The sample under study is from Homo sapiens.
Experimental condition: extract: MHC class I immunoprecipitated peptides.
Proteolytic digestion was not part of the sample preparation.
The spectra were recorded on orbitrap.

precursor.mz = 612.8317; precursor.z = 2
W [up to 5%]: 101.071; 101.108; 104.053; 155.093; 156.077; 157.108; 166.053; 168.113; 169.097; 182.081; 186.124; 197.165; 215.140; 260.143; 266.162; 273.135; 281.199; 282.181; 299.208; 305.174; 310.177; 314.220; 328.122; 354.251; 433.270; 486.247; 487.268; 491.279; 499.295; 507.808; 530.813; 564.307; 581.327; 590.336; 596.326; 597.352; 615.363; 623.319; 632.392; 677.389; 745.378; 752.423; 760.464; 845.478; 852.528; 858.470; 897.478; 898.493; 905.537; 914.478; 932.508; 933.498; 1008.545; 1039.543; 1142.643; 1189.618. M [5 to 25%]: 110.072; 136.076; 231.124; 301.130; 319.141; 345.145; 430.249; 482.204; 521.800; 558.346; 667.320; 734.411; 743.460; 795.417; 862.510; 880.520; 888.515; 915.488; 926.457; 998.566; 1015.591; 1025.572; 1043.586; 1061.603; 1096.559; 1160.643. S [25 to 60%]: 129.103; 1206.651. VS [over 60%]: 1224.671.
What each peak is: 101.108 a(1) | 104.053 imm M | 110.072 imm H | 136.076 imm Y | 168.113 b(2)-H2O | 169.097 b(2)-NH3 | 182.081 y(1) | 186.124 b(2) | 281.199 b(3)-H2O | 282.181 b(3)-NH3 | 299.208 b(3) | 314.220 int. KGK | 345.145 y(2) | 430.249 b(4) | 482.204 y(3) | 486.247 int. GKHY | 558.346 b(5) | 597.352 b(6)-H2O | 615.363 b(6) | 667.320 y(5) | 743.460 b(7) | 795.417 y(6) | 852.528 a(8) | 862.510 b(8)-H2O | 880.520 b(8) | 926.457 y(7) | 1015.591 a(9) | 1025.572 b(9)-H2O | 1039.543 y(8) | 1043.586 b(9) | 1096.559 y(9)
Candidate: KGLMKGKHYY [99%]
Monoisotopic mass: 1223.6485 Da; Error: +0.3 ppm; Organism: Homo sapiens